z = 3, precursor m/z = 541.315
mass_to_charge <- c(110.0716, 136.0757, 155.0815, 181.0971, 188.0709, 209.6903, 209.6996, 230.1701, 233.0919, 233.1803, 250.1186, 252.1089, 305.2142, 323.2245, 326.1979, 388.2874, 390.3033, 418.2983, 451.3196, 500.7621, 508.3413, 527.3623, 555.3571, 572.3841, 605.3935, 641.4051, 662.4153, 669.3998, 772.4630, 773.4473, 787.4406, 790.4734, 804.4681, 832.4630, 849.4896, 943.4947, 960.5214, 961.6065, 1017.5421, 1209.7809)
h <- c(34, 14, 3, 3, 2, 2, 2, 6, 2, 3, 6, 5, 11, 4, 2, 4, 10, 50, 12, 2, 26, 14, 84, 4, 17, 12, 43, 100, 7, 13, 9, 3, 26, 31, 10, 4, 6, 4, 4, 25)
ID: [+304.2071]-IHNYQGPGK[+304.2071]
Reliability: very high, 99%
PTMs: a TMTpro tag on the N-terminus and a TMTpro tag on K9 | Molecular formula: C61[13C]14H118N16[15N]4O19 | Share of listed intensity explained: 85% | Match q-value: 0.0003 | Taxon: Python bivittatus | Observed mass: 1620.923 Da | Residues the ladder does not order: none
Peak annotations: y1 (451.3196); y2 (508.3413); y3 (605.3935); y4 (662.4153); y5 (790.4734); b1 (418.2983); b2 (555.3571); b3 (669.3998); b4 (832.4630); b5 (960.5214); b6 (1017.5421); y5-NH3 (773.4473); b3-H2O^2 (326.1979); b5-NH3 (943.4947); b6-NH3^2 (500.7621); a1 (390.3033); a2 (527.3623); a3 (641.4051); a4 (804.4681); int. GP (155.0815); int. HN (252.1089); imm H (110.0716); imm Y (136.0757); cleaved tag (305.2142)

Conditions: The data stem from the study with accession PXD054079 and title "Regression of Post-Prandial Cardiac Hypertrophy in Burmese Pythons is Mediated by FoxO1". The analysed material came from Python bivittatus. Experimental condition: material: heart ventricle tissue; mixed: pooled feeding timepoints (TMT multiplex). Proteolysis was carried out with trypsin. Mass spectrometer used: Q Exactive HF-X. Fragments with a clear isotope pattern were recalculated as singly charged ions.